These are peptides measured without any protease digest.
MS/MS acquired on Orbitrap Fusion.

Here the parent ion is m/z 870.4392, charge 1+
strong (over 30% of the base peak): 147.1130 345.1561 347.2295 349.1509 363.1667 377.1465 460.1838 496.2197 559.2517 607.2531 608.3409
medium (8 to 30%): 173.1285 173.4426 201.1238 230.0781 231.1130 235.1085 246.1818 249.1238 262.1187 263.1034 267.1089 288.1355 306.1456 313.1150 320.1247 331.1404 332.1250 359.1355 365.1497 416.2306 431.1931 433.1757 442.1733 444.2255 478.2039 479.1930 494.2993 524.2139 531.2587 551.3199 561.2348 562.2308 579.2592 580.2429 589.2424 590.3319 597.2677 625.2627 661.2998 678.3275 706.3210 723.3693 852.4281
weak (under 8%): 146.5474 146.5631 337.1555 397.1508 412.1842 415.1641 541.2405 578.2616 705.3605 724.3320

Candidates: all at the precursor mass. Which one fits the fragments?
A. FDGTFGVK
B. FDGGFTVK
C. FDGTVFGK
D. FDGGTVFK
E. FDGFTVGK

Best fit: B
For the b and y ions, the match counts are 9 for A, 13 for B, 7 for C, 9 for D and 7 for E.

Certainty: 0.99
Explained peaks:
147.1130  y(1)
173.1285  internal TV-CO
201.1238  internal TV
230.0781  internal DGG
231.1130  internal FT-H2O
235.1085  a(2)
246.1818  y(2)
249.1238  internal FT
262.1187  internal GGF
263.1034  b(2)
288.1355  internal GFT-H2O
306.1456  internal GFT
320.1247  b(3)
347.2295  y(3)
349.1509  a(4)
359.1355  b(4)-H2O
363.1667  internal GGFT
377.1465  b(4)
494.2993  y(4)
496.2197  a(5)
524.2139  b(5)
551.3199  y(5)
590.3319  y(6)-H2O
597.2677  a(6)
607.2531  b(6)-H2O
608.3409  y(6)
625.2627  b(6)
705.3605  y(7)-H2O
706.3210  b(7)-H2O
723.3693  y(7)
724.3320  b(7)
852.4281  precursor-H2O